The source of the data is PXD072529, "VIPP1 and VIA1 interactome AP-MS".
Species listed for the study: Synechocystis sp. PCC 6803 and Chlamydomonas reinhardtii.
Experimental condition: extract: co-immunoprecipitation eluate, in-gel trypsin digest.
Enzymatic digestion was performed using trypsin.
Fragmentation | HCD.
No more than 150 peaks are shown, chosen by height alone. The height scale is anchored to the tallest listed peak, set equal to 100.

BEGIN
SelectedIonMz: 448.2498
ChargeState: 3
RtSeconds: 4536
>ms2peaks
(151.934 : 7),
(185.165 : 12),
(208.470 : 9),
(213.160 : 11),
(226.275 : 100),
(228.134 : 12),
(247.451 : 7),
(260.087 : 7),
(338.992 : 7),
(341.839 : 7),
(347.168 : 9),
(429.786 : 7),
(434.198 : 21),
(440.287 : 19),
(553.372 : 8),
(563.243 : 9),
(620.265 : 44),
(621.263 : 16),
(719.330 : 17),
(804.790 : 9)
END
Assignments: 620.265 -> y6, 434.198 -> y4, 440.287 -> b4, 719.330 -> y7, 621.263 -> y6 iso1, 228.134 -> LN internal, 185.165 -> a2, 213.160 -> b2, 563.243 -> y5, 347.168 -> y3, 553.372 -> b5, 260.087 -> SGD internal
Top hit: LVLNIAVGESGDR
Probability: 99%
Molecular formula: C57H99N17O20; Backbone bonds with an ion: 8 of 12; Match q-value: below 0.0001; Protein match: Uncharacterized protein (CHLRE_01g027000v5, A8HQ81); Organism: Chlamydomonas reinhardtii; Neutral mass: 1341.728 Da; Residues the ladder does not order: L1-V2, L3-N4, G11-R13